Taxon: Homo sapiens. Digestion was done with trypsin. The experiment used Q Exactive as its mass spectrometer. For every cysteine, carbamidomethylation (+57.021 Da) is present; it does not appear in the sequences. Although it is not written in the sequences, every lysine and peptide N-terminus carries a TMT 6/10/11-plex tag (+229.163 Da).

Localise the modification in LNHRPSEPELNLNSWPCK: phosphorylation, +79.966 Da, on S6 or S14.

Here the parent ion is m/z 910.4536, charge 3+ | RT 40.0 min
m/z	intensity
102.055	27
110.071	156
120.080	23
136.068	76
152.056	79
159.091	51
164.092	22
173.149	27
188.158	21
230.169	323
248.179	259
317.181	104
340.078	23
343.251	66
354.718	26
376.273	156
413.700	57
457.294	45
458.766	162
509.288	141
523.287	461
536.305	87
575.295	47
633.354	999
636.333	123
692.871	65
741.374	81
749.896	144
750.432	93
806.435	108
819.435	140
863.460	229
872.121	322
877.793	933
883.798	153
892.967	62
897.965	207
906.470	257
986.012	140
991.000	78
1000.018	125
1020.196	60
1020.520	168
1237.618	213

Localized to S6: LNHRPS(ph)EPELNLNSWPCK. y5+ at 906.470 and y6+ at 1020.520 can be matched with the modification on S6, but not with it on S14.

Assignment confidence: almost certain
Fragment annotation: 102.055 -> imm E; 110.071 -> imm H; 159.091 -> imm W; 230.169 -> tag ion; 317.181 -> y3++; 343.251 -> b1+; 376.273 -> y1+; 457.294 -> b2+; 458.766 -> b6-H3PO4++; 523.287 -> b7-H3PO4++; 536.305 -> y2+; 633.354 -> y3+; 636.333 -> b9-H3PO4++; 692.871 -> b10-H3PO4++; 749.896 -> b11-H3PO4++; 806.435 -> b12-H3PO4++; 819.435 -> y4+; 863.460 -> b13-H3PO4++; 877.793 -> precursor-H3PO4+++; 906.470 -> y5+; 1000.018 -> b15-H3PO4++; 1020.520 -> y6+